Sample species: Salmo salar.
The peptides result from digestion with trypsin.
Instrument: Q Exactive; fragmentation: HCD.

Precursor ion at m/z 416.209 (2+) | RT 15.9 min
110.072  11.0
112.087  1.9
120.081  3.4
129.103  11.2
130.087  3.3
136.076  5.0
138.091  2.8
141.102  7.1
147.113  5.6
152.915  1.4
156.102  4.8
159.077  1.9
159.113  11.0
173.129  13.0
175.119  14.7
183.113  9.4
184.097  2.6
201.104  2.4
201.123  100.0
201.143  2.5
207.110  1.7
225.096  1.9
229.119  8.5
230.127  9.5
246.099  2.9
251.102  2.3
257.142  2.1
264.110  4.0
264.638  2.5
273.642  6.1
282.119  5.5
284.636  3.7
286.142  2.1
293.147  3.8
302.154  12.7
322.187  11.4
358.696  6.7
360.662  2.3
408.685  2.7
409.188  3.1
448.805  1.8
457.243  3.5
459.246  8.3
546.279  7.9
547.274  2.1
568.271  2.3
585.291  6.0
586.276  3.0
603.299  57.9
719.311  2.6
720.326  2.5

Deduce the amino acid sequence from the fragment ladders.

The neutral mass is 830.403 Da for the 2+ precursor at m/z 416.209.

y-ion series, C-terminus onward, starting at 19.018 (water plus a proton):
y1 175.119: +156.101 = R
y2 322.187: +147.068 = F
y3 459.246: +137.059 = H
y4 546.279: +87.033 = S
y5 603.299: +57.020 = G
From the end of the y ladder to the whole peptide (MH+): 228.11 = tentatively D + L/I, or E + V, or M + P, order unknown

b ions read from the N-terminal end; the starting point is a proton (1.007):
b2 229.119: +228.112 = tentatively D + L/I, or E + V, or M + P, order unknown
b3 286.142: +57.023 = G

Putting the steps together: <228.112>GSHFR. This is not a full sequence.

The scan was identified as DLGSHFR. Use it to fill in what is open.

Gap 228.112 -> DL (228.111)
Peptide mass: 830.404 Da (calculated).

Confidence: 99%
Explained peaks: y1 (175.119), y2 (322.187), y3 (459.246), y4 (546.279), y4^2 (273.642), y5 (603.299), y5^2 (302.154), y6^2 (358.696), b2 (229.119), b3 (286.142), y4-H2O^2 (264.638), y5-H2O (585.291), y5-NH3 (586.276), y5-H2O^2 (293.147), a2 (201.123), int GSH-H2O (264.110), int GSH (282.119), H immonium (110.072), R-NH3 immonium (112.087), F immonium (120.081)